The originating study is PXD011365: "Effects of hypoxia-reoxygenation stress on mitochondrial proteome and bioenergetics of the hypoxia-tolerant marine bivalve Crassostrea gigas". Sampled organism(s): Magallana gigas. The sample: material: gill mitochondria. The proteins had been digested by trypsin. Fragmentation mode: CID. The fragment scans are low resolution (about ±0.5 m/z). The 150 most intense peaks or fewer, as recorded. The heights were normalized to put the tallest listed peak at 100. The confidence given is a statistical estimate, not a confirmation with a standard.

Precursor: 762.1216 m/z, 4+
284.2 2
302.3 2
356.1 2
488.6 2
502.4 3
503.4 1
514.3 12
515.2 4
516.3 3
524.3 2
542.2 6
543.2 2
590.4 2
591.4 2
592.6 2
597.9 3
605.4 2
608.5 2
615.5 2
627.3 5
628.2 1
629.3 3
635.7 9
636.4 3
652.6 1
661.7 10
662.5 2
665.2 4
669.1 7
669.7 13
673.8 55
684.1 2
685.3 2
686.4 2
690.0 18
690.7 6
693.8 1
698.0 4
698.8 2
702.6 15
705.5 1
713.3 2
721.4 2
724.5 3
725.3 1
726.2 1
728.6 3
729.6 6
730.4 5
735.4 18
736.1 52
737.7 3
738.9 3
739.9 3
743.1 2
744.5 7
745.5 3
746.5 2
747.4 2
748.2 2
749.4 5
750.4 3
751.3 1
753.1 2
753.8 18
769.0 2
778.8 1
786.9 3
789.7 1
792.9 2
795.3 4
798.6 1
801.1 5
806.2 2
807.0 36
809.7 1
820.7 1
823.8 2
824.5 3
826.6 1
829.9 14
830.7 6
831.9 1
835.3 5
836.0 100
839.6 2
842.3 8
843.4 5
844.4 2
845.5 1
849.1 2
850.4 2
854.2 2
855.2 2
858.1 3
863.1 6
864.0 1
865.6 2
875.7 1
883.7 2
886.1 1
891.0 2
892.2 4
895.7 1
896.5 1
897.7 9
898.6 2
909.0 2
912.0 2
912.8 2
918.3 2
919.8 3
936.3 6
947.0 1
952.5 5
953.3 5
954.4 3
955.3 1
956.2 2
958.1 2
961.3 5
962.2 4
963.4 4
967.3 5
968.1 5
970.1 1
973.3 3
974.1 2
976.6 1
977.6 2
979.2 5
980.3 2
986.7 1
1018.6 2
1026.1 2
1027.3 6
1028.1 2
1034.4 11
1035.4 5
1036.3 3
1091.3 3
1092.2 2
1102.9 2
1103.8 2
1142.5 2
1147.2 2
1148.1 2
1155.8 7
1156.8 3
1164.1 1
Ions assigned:
514.3 a_4
542.2 b_4
543.2 b_4 isotope
629.3 b_5
635.7 y_15^3
661.7 y_10^2
690.0 y_16^3
735.4 y_17^3
736.1 y_5
842.3 b_7
843.4 b_7 isotope
865.6 y_6
897.7 y_21^3
1034.4 y_16^2
1142.5 b_9
Suggested sequence: [Gln->pyro-Glu]-QEDWSNVHYLTRPDLSQQEKQWFK - secure
Calculated monoisotopic mass: 3044.4417 Da
Mass error: +5.1 ppm
Intensity explained: 22%
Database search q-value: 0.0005
Neutral mass: 3044.457 Da
Residues whose order the peaks leave open: Q1-D3, N6-V7, L10-D14, L15-Q18, K20-K24